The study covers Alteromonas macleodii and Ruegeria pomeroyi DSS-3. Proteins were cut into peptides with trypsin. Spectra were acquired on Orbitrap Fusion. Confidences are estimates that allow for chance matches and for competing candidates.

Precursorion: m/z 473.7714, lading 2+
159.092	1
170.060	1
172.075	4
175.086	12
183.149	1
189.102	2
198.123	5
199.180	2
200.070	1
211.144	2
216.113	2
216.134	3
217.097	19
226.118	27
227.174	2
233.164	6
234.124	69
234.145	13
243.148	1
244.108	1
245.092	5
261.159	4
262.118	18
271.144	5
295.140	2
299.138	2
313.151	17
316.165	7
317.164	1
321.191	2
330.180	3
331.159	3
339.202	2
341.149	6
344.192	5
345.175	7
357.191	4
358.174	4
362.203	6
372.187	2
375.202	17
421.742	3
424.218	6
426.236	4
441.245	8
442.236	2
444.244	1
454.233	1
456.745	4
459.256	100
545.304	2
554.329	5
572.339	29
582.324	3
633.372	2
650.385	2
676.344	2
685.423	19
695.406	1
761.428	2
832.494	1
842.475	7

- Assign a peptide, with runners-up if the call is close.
  NFLLPQSK
P(correct): 99%

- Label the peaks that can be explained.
  183.15: int(LP-CO) | 198.12: int(PQ-CO) | 199.18: int(LL-CO) | 211.14: int(LP) | 216.13: y2-H2O | 226.12: int(PQ) | 227.17: int(LL) | 233.16: int(FL-CO) | 234.12: a2 | 234.15: y2 | 244.11: b2-H2O | 245.09: b2-NH3 | 261.16: int(FL) | 262.12: b2 | 295.14: int(PQS-H2O) | 313.15: int(PQS) | 339.20: int(LPQ) | 344.19: y3-H2O | 345.18: y3-NH3 | 357.19: b3-H2O | 358.17: b3-NH3 | 362.20: y3 | 375.20: b3 | 426.24: int(LPQS) | 441.25: y4-H2O | 459.26: y4 | 554.33: y5-H2O | 572.34: y5 | 685.42: y6 | 832.49: y7

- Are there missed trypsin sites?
  Count: 0.

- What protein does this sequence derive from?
  Large ribosomal subunit protein bL9 (rplI, Q5LR48, Ruegeria pomeroyi), residues 28 to 35.

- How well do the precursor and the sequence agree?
  With a calculated m/z of 473.7715, the error comes to -0.1 ppm.